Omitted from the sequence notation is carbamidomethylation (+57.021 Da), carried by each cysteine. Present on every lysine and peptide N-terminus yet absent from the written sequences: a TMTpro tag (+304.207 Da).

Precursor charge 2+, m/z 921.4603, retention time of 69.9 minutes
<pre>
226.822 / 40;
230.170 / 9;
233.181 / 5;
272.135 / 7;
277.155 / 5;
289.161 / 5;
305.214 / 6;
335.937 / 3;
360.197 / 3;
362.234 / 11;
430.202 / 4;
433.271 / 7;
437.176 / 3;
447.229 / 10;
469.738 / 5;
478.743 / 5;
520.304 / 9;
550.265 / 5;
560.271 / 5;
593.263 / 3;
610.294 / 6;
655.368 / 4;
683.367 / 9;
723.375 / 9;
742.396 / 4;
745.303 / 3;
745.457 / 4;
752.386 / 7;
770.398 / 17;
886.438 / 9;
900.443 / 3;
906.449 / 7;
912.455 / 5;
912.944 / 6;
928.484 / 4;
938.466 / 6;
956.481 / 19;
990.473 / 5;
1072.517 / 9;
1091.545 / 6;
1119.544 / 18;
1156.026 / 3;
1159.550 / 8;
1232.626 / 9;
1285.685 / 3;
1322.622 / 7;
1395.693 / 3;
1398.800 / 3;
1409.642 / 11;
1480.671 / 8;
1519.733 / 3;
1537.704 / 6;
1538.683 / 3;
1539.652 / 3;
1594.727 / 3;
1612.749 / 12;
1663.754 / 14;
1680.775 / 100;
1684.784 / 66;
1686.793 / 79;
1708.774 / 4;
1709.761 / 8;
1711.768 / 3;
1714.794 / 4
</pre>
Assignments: 289.16 y2 +NR, 360.20 y3 +A, 447.23 y4 +S, 610.29 y5 +Y, 723.38 y6 +L, 886.44 y7 +Y, 1072.52 y8 +W, 1159.55 y9 +S, 1322.62 y10 +Y, 1409.64 y11 +S, 1480.67 y12 +A, 362.23 b1 +G, 433.27 b2 +A, 520.30 b3 +S, 683.37 b4 +Y, 770.40 b5 +S, 956.48 b6 +W, 1119.54 b7 +Y, 1232.63 b8 +L, 1395.69 b9 +Y, 272.14 y2-NH3, 430.20 y4-NH3, 593.26 y5-NH3, 752.39 b5-H2O, 938.47 b6-H2O, 655.37 a4, 928.48 a6, 1091.55 a7, 912.46 prec-H2O(2+), 912.94 prec-NH3(2+), 550.27 internal SWYL, 305.21 intact tag
Possible peptides:
  GASYSWYLYSANR: 99%
Modifications: only the fixed ones
Calculated monoisotopic mass: 1840.9069 Da
Precursor mass error: -0.5 ppm
Matched intensity: 37%
Precursor neutral mass: 1840.906 Da
Order not shown by the fragments: N12-R13

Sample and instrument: Digested with trypsin. Which instrument? Orbitrap Fusion Lumos.